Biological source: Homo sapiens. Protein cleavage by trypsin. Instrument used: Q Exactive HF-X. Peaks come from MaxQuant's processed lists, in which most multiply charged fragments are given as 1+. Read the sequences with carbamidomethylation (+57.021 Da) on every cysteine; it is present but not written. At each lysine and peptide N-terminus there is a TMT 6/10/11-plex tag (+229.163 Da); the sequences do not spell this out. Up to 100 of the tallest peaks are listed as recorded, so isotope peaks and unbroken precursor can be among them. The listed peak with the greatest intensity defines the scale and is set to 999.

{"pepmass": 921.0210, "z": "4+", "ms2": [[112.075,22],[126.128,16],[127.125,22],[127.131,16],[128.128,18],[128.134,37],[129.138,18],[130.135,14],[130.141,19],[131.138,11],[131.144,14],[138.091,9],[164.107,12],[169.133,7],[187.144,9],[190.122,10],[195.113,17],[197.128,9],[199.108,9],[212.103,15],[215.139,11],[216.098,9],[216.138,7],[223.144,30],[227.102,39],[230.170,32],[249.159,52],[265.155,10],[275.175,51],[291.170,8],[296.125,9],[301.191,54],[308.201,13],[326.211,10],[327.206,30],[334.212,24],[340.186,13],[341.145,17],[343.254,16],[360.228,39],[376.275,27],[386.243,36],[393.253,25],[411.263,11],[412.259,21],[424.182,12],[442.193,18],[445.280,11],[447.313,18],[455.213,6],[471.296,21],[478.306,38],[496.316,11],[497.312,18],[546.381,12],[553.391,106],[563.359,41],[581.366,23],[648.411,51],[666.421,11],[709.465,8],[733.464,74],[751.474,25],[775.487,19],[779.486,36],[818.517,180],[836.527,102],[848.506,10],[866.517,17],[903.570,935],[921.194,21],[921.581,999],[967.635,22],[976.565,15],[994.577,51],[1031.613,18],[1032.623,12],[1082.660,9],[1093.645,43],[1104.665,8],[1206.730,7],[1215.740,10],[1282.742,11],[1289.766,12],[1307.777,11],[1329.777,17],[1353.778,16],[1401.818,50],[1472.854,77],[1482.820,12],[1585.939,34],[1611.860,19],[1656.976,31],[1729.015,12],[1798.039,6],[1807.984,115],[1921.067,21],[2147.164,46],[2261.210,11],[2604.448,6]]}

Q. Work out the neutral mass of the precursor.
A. M = (m/z − 1.00728) × 4 = 3680.055 Da.

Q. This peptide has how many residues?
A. Residues: 27.

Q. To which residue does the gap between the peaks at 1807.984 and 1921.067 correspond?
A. The observed gap, 113.083, agrees with the residue mass of leucine or isoleucine (L/I), 113.084.

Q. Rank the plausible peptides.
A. {"LPIPESQVITINPELPVEEAAEDYAKK": "99%"}

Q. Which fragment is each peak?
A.
- 126.13: tag reporter
- 127.13: tag reporter
- 127.13: tag reporter
- 128.13: tag reporter
- 128.13: tag reporter
- 129.14: tag reporter
- 130.14: tag reporter
- 130.14: tag reporter
- 131.14: tag reporter
- 131.14: tag reporter
- 230.17: intact tag
- 343.25: b1
- 376.28: y1
- 553.39: b3
- 779.49: b5
- 848.51: b6-H2O
- 866.52: b6
- 967.64: y4
- 976.57: b7-H2O
- 994.58: b7
- 1082.66: y5
- 1093.65: b8
- 1206.73: b9
- 1282.74: y7
- 1289.77: b10-H2O
- 1307.78: b10
- 1353.78: y8
- 1482.82: y9
- 1611.86: y10
- 1807.98: y12
- 1921.07: y13
- 2147.16: y15
- 2261.21: y16